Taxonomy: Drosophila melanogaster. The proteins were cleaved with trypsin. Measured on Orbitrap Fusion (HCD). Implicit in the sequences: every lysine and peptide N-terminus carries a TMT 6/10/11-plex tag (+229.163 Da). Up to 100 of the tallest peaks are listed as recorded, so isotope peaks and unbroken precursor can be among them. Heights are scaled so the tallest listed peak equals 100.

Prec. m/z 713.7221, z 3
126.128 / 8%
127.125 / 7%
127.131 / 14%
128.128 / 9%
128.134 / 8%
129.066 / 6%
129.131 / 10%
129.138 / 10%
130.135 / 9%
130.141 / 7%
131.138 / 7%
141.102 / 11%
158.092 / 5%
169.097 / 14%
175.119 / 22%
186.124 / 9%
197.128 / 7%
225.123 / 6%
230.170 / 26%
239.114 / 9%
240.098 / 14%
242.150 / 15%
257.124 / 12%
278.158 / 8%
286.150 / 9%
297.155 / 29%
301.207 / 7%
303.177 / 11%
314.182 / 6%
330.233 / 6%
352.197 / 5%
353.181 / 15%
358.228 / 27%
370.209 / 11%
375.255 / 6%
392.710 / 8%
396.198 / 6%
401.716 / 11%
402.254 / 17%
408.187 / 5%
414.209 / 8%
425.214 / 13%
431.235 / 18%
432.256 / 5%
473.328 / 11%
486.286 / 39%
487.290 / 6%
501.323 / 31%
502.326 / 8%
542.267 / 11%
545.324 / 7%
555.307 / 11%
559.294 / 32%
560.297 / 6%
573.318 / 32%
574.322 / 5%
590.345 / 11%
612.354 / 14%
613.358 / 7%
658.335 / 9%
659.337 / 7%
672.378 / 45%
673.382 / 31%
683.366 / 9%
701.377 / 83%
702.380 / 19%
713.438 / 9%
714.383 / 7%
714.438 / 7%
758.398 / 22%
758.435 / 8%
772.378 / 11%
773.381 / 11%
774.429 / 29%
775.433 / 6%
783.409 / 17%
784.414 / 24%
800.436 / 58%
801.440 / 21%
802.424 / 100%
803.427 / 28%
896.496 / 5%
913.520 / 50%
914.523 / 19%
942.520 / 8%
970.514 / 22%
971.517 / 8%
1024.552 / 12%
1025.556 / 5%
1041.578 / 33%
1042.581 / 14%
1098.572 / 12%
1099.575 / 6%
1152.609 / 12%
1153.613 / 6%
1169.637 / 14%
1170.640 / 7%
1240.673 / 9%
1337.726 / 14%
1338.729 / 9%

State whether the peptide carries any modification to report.
No reportable modification.

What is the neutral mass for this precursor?
By the relation M = (m/z − 1.00728) × 3, M is 2138.144 Da.

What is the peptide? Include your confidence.
#1 QQSQTPAQQLQLQQQR [99%]

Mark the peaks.
reporter ion at 126.13, reporter ion at 127.13, reporter ion at 127.13, reporter ion at 128.13, reporter ion at 128.13, reporter ion at 129.13, reporter ion at 129.14, reporter ion at 130.14, reporter ion at 130.14, reporter ion at 131.14, internal PA-CO at 141.10, y1-NH3 at 158.09, internal PA at 169.10, y1 at 175.12, tag ion at 230.17, internal QL at 242.15, internal QQ at 257.12, y2-NH3 at 286.15, internal PAQ at 297.16, y2 at 303.18, a1 at 330.23, b1 at 358.23, internal QQL at 370.21, y3-NH3 at 414.21, internal PAQQ at 425.21, y3 at 431.24, b2 at 486.29, b2 13C at 487.29, y4-NH3 at 542.27, a3 at 545.32, b3-H2O at 555.31, y4 at 559.29, y4 13C at 560.30, b3 at 573.32, b3 13C at 574.32, y5 at 672.38, a4 at 673.38, b4-H2O at 683.37, b4 at 701.38, b4 13C at 702.38, a5 at 774.43, a5 13C at 775.43, y6-NH3 at 783.41, b5-H2O at 784.41, y6 at 800.44, y6 13C at 801.44, b5 at 802.42, b5 13C at 803.43, y7-NH3 at 896.50, y7 at 913.52, y7 13C at 914.52, a7 at 942.52, b7 at 970.51, b7 13C at 971.52, y8-NH3 at 1024.55, y8-NH3 13C at 1025.56, y8 at 1041.58, y8 13C at 1042.58, b8 at 1098.57, b8 13C at 1099.58, y9-NH3 at 1152.61, y9-NH3 13C at 1153.61, y9 at 1169.64, y9 13C at 1170.64, y10 at 1240.67, y11 at 1337.73, y11 13C at 1338.73

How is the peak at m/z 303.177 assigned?
The identity of the m/z 303.177 peak is y2: the last 2 residues (QR), charge 1+.

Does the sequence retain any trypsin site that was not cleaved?
Missed sites: 0.

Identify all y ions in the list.
y1, y2, y3, y4, y5, y6, y7, y8, y9, y10 and y11.